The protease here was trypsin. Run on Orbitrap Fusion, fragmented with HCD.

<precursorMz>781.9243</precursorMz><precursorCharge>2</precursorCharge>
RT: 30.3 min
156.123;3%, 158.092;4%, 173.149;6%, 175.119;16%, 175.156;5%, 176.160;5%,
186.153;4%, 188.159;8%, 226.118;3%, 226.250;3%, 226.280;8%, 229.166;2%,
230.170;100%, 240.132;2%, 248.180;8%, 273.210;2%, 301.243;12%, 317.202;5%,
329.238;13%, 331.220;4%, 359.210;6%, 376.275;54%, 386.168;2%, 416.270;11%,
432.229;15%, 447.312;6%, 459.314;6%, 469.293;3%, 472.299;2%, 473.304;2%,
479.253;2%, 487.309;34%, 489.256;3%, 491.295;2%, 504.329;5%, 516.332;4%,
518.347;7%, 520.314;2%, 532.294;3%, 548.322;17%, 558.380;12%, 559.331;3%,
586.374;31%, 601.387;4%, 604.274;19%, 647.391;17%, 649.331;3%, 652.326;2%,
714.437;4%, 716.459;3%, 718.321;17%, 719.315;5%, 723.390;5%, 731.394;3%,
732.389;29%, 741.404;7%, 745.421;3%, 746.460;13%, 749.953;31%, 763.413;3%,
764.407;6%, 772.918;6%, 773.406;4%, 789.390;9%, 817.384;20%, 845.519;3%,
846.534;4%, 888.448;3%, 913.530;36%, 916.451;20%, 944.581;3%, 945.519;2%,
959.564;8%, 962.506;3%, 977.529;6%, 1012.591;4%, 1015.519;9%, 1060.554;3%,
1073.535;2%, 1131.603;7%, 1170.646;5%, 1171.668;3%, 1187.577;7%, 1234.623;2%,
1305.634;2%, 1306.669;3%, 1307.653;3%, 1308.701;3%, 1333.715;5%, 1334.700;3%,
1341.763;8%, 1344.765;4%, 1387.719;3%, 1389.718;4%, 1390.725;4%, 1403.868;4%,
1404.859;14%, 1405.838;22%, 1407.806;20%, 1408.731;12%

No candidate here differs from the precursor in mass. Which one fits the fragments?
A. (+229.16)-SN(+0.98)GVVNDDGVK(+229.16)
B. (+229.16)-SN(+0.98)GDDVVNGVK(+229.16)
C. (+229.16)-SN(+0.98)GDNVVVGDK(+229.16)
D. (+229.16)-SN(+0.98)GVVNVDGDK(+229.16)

Option: C; peptide: (+229.16)-SN(+0.98)GDNVVVGDK(+229.16).

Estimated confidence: 0.99
Peak annotations: 230.170 whole tag, 317.202 b1, 376.275 y1, 386.168 int. GDNV, 432.229 b2, 489.256 b3, 491.295 y2, 548.322 y3, 604.274 b4, 647.391 y4, 718.321 b5, 746.460 y5, 772.918 parent-H2O++, 773.406 parent-NH3++, 789.390 a6, 817.384 b6, 845.519 y6, 916.451 b7, 959.564 y7, 1015.519 b8, 1131.603 y9, 1187.577 b10